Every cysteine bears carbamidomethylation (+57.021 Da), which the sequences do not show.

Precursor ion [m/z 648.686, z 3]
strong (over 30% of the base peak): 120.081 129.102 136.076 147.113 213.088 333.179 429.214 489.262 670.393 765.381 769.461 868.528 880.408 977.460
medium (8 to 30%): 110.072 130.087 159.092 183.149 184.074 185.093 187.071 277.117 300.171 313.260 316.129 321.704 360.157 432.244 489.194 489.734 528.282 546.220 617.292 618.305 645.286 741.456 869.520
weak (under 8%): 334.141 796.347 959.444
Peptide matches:
#1 KIEWLVVVPDFEGVGEK (0.99)
Modified residues: none
Theoretical neutral mass: 1943.0404 Da
Cleavages seen: 11 of 16
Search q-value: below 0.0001
From protein: YCII-related domain-containing protein (NCU08954, Q1K6L1)
Organism: Neurospora crassa
Precursor neutral mass: 1943.036 Da
Fragment annotation: immonium F = 120.081, y1-H2O = 129.102, y1-NH3 = 130.087, y1 = 147.113, immonium W = 159.092, int. PD-CO = 185.093, int. EG = 187.071, int. PD = 213.088, int. FE = 277.117, int. WL = 300.171, int. EW = 316.129, y3 = 333.179, int. FEG = 334.141, int. PDF = 360.157, int. IEW = 429.214, y4 = 432.244, y5 = 489.262, int. EWLV = 528.282, int. PDFEG = 546.220, y6 = 618.305, int. PDFEGV = 645.286, b5 = 670.393, y7 = 765.381, b6 = 769.461, b7 = 868.528, y8 = 880.408, y9-H2O = 959.444, y9 = 977.460

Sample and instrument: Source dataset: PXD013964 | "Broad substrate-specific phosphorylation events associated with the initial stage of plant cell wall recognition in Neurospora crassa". Biological source: Neurospora crassa. Conditions of this sample: strain: FGSC 2489; genotype: wild type; medium: Vogel's salts, pre-grown on 2% sucrose; treatment: D-galacturonic acid + L-rhamnose; dose: 1 mM each; time: 2 minute. Digestion was done with trypsin. Acquired on Q Exactive.